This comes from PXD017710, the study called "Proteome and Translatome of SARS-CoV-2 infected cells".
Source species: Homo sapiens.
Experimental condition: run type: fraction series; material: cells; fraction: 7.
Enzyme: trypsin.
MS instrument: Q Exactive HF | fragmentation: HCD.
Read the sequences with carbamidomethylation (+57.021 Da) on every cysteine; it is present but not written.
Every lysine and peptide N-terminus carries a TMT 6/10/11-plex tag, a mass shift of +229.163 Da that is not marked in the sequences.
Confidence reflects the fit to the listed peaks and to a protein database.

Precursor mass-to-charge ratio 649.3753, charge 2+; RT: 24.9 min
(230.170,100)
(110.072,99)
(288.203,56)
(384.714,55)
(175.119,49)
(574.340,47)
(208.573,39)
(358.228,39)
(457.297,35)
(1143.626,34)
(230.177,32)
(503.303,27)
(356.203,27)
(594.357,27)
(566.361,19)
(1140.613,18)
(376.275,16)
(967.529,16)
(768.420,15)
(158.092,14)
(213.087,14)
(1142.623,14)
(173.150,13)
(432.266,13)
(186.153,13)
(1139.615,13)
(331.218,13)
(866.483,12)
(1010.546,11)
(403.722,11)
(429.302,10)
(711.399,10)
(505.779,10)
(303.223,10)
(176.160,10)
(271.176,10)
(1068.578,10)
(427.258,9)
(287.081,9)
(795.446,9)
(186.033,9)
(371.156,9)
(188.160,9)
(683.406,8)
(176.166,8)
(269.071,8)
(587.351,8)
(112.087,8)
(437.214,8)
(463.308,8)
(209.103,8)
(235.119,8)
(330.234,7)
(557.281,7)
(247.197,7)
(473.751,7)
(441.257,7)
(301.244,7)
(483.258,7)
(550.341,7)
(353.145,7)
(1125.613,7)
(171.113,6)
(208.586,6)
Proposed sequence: TTAAHGLELR
Estimated confidence: 99%
Modified residues: only the fixed ones | Chemical formula: C53[13C]4H97N16[15N]O17 | Calculated monoisotopic mass: 1296.7353 Da | Matched intensity: 56% | Bonds covered: 9 of 9 | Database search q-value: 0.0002 | From protein: Asparagine synthetase [glutamine-hydrolyzing] (ASNS, P08243) | Taxon: Homo sapiens | Residues whose order the peaks leave open: none
Matched peaks:
y1	175.12
y2	288.20
y5	587.35
y7	795.45
y8	866.48
y9	967.53
b1	331.22
b2	432.27
b3	503.30
b4	574.34
b5	711.40
b5^2	356.20
b6	768.42
b6^2	384.71
b7^2	441.26
b8	1010.55
b8^2	505.78
y1-NH3	158.09
y2-NH3	271.18
a1	303.22
a5	683.41
int(GL)	171.11
int(AH)	209.10
int(HGLE)	437.21
imm(H)	110.07
imm(R-NH3)	112.09
intact tag	230.17